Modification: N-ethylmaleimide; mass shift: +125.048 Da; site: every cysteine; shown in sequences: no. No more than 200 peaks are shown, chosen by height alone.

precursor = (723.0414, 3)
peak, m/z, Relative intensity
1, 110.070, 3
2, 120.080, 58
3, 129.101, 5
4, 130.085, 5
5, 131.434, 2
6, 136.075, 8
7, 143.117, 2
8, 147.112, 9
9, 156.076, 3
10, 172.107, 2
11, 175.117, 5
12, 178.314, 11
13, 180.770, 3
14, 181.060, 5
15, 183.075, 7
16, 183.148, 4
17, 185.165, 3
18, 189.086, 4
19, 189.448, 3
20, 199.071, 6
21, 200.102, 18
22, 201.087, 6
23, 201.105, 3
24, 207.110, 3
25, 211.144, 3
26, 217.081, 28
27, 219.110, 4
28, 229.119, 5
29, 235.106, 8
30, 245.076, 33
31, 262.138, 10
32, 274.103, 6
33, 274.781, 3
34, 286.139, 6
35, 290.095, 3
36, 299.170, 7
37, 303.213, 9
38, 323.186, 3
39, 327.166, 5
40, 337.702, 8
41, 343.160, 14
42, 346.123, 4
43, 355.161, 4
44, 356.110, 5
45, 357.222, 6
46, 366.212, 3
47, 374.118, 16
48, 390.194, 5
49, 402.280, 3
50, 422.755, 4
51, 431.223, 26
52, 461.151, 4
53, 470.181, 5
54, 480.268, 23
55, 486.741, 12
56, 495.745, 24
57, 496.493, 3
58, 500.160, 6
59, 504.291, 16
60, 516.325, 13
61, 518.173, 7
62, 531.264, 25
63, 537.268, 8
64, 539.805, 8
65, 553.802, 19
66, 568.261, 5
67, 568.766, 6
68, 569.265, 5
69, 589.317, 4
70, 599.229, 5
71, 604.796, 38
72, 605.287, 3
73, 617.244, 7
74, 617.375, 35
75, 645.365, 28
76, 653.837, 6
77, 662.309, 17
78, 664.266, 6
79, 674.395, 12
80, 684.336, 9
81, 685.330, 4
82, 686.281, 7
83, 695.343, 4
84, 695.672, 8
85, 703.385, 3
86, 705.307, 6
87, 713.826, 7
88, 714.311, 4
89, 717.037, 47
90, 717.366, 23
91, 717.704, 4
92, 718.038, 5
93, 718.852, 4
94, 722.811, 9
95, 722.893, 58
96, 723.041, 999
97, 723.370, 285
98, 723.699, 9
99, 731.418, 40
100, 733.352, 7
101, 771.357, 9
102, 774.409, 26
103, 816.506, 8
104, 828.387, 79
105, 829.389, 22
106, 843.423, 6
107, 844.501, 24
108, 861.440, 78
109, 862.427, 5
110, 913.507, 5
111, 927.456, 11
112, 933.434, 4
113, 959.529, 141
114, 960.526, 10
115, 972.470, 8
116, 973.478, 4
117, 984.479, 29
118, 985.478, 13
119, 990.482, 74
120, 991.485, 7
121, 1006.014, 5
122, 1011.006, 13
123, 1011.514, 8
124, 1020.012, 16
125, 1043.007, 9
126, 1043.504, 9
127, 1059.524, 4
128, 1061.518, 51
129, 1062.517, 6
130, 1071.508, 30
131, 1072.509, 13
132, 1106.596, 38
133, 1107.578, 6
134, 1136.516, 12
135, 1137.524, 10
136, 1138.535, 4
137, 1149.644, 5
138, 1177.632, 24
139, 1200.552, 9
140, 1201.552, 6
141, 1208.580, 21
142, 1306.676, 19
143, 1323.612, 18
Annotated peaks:
147.11	y1
303.21	y2
402.28	y3
516.33	y4
645.37	y5
323.19	y5++
774.41	y6
861.44	y7
431.22	y7++
990.48	y8
495.75	y8++
1061.52	y9
531.26	y9++
1208.58	y10
604.80	y10++
1323.61	y11
662.31	y11++
718.85	y12++
1006.01	y18++
357.22	b3
504.29	b4
617.38	b5
674.40	b6
337.70	b6++
731.42	b7
366.21	b7++
844.50	b8
422.76	b8++
959.53	b9
480.27	b9++
1106.60	b10
553.80	b10++
1177.63	b11
589.32	b11++
1306.68	b12
653.84	b12++
1011.01	b18++
129.10	y1-H2O
130.09	y1-NH3
843.42	y7-H2O
972.47	y8-H2O
486.74	y8-H2O++
816.51	a8
1149.64	a11
717.04	precursor-H2O+++
723.04	precursor+++
183.08	int AE-H2O
189.09	int ES-CO
199.07	int ES-H2O
201.09	int AE
217.08	int ES
219.11	int FA
229.12	int LD
286.14	int GLD
343.16	int ENV
346.12	int ESE
120.08	immonium F
717.37	precursor-H2O+++ iso1
717.70	precursor-H2O+++ iso2
718.04	precursor-H2O+++ iso3
723.37	precursor+++ iso1
723.70	precursor+++ iso2
960.53	b9 iso1
973.48	y8-H2O iso1
991.49	y8 iso1
1011.51	b18++ iso1
1062.52	y9 iso1
Suggested sequence: RTVFIGGLDFAESEENVRK (confidence 0.99)
Modified residues: none

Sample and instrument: The study's record names Yarrowia lipolytica and Rhodotorula toruloides. The sample: strain: IFO0880; material: cells; method: label-free data-dependent acquisition, Orbitrap Fusion Lumos. Proteins were digested with trypsin. The data were collected using HCD fragmentation.